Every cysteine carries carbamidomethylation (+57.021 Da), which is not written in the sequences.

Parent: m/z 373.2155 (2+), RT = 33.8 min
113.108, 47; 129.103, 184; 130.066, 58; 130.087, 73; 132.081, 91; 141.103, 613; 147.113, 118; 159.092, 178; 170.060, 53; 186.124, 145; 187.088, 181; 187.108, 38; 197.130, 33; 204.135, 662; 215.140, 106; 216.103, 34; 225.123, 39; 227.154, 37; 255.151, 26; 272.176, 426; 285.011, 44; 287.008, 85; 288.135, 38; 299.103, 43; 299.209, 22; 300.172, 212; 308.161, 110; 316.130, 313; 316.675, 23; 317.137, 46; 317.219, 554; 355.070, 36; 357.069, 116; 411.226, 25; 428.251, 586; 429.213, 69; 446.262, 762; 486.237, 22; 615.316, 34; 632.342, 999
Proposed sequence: LWEIGK (confidence 98%)
Mods: none; Precursor mass error: -0.8 ppm; Share of listed intensity explained: 76%; Neutral mass: 744.416 Da; Stretches of unproven order: none
Ion assignments:
- 147.113: y1
- 204.135: y2
- 317.219: y3
- 446.262: y4
- 632.342: y5
- 316.675: y5²⁺
- 300.172: b2
- 429.213: b3
- 129.103: y1-H2O
- 130.087: y1-NH3
- 186.124: y2-H2O
- 187.108: y2-NH3
- 299.209: y3-H2O
- 428.251: y4-H2O
- 615.316: y5-NH3
- 308.161: y5-NH3²⁺
- 272.176: a2
- 288.135: int. WE-CO
- 316.130: int. WE
- 486.237: int. WEIG
- 159.092: imm(W)

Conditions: Organism: Homo sapiens. Digestion protease: trypsin. Fragmentation used: HCD.